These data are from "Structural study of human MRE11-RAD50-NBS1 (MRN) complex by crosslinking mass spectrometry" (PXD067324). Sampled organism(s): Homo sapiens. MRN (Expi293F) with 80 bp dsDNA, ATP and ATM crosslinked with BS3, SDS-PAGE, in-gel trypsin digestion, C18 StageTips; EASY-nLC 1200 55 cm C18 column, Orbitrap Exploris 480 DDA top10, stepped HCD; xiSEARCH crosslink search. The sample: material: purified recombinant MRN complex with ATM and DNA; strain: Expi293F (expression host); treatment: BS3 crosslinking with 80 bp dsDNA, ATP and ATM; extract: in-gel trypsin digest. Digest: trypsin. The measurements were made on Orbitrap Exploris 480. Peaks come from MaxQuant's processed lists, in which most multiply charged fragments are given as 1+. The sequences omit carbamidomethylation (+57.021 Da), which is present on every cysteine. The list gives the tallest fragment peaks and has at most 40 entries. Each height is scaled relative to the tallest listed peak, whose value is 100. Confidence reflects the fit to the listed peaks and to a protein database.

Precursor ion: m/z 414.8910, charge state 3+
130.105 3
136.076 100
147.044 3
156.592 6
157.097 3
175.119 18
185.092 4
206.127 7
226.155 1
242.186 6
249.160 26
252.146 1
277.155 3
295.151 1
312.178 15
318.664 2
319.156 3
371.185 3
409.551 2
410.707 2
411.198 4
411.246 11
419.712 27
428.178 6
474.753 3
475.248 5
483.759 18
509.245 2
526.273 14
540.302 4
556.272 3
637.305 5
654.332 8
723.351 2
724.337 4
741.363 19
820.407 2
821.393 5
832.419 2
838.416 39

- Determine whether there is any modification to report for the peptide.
  No, there is none to report.

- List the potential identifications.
  YLKPSQDVHR
Confidence: 99%

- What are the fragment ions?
  Imm-Y = 136.08 | y2^2 = 156.59 | int. PS-28 = 157.10 | y1 = 175.12 | int. PS = 185.09 | y3^2 = 206.13 | int. KP = 226.16 | int. LK = 242.19 | a2 = 249.16 | b2 = 277.16 | y2-17 = 295.15 | y2 = 312.18 | y5-18^2 = 318.66 | y5-17^2 = 319.16 | y6^2 = 371.19 | y7-18^2 = 410.71 | y7-17^2 = 411.20 | y3 = 411.25 | y7^2 = 419.71 | int. PSQD = 428.18 | y8-18^2 = 474.75 | y8-17^2 = 475.25 | y8^2 = 483.76 | y4-17 = 509.25 | y4 = 526.27 | y9^2 = 540.30 | y5-17 = 637.31 | y5 = 654.33 | y6-18 = 723.35 | y6-17 = 724.34 | y6 = 741.36 | y7-18 = 820.41 | y7-17 = 821.39 | b7 = 832.42 | y7 = 838.42

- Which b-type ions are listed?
  b2 and b7.